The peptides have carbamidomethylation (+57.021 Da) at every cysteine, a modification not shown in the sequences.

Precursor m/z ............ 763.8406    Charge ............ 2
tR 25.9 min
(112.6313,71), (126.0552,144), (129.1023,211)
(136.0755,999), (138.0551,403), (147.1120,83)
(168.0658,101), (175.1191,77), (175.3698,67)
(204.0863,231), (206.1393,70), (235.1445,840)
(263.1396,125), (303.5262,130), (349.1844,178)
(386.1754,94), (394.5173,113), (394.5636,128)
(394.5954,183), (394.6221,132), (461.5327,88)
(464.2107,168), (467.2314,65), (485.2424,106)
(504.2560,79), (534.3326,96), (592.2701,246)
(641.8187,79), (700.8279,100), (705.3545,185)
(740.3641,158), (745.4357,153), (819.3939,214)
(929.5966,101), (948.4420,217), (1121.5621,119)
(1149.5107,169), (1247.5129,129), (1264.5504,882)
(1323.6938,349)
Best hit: YVDSNENLQDSSR (prob. 99%)
PTMs: none; Formula: C61H95N19O27; Theoretical neutral mass: 1525.6645 Da; Precursor mass error: +1.4 ppm; Protein match: Putative 4.1 G protein (A0A3Q0KKT7); Organism: Schistosoma mansoni
Identified fragments: {"136.0755": "immonium Y", "1264.5504": "y11", "235.1445": "a2", "592.2701": "y5", "948.4420": "y8", "819.3939": "y7", "705.3545": "y6", "349.1844": "y3", "1149.5107": "y10", "464.2107": "y4", "1247.5129": "b11-H2O", "263.1396": "b2", "175.1191": "y1"}

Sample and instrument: Species: Schistosoma mansoni. The sample: material: esophageal fragment; time: adult, 45 days after mouse infection. The digesting enzyme was trypsin.